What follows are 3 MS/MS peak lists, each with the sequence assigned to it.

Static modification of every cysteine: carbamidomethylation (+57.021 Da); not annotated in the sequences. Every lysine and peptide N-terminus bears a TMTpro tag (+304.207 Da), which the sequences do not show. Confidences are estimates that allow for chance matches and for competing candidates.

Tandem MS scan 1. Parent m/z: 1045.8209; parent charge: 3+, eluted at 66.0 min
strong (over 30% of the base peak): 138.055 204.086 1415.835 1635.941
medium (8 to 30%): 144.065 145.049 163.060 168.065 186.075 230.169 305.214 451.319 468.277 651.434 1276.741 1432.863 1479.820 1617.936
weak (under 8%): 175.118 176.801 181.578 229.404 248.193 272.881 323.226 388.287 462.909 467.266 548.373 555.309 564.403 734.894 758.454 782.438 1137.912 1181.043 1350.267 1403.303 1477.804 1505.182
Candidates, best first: {"YSN[+1702.5813]LSLK": "90%"}
Source protein: Embigin (Emb, P21995)
Stretches of unproven order: N3-L4
Fragment matches:
138.055	HexNAc fragment oxonium
144.065	HexNAc fragment oxonium
168.065	HexNAc-2H2O oxonium
186.075	HexNAc-H2O oxonium
204.086	HexNAc oxonium
305.214	whole tag
451.319	y1
468.277	b1
555.309	b2
564.403	y2
651.434	y3
782.438	b4
1432.863	Y0
1635.941	Y1

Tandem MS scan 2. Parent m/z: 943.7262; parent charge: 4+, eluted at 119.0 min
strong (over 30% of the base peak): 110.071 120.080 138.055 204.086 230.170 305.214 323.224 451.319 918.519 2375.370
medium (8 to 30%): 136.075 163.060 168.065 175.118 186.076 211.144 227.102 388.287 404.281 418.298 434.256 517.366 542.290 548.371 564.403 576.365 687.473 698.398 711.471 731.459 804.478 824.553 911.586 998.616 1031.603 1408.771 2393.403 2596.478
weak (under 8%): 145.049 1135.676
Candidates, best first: {"LSALDNLLN[+1378.4757]HSSIFLK": "90%"}
Source protein: Hypoxia up-regulated protein 1 (Hyou1, Q9JKR6)
Stretches of unproven order: S2-A3, L4-D5, L8-N9
Fragment matches:
110.071	imm. H
120.080	imm. F
138.055	HexNAc fragment oxonium
168.065	HexNAc-2H2O oxonium
186.076	HexNAc-H2O oxonium
204.086	HexNAc oxonium
305.214	whole tag
418.298	b1
451.319	y1
548.371	a3
564.403	y2
576.365	b3
698.398	b10²⁺
711.471	y3
804.478	b5
824.553	y4
911.586	y5
918.519	b6
998.616	y6
1031.603	b7
1135.676	y7
2393.403	Y0
2596.478	Y1

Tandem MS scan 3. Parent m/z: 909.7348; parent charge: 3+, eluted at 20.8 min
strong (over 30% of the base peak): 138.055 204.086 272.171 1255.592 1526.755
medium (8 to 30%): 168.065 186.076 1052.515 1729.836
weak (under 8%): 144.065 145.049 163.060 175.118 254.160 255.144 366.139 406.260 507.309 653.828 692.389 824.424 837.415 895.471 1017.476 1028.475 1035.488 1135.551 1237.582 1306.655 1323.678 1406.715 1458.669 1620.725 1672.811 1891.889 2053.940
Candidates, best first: {"TTN[+1403.5073]ASASDPR": "90%"}
Source protein: Cell surface hyaluronidase (Cemip2, Q5FWI3)
Stretches of unproven order: N3-A4, S5-D8
Fragment matches:
138.055	HexNAc fragment oxonium
144.065	HexNAc fragment oxonium
168.065	HexNAc-2H2O oxonium
175.118	y1
186.076	HexNAc-H2O oxonium
204.086	HexNAc oxonium
254.160	y2-H2O
255.144	y2-NH3
272.171	y2
366.139	HexHexNAc oxonium
406.260	b1
507.309	b2
692.389	b4
1035.488	b8-NH3
1052.515	b8
1323.678	Y0
1526.755	Y1
1672.811	Y1+Fuc
1729.836	Y2
1891.889	Y3
2053.940	Y4

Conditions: Derived from Mus musculus. Digestion protease: trypsin. Instrument = Orbitrap Fusion Lumos.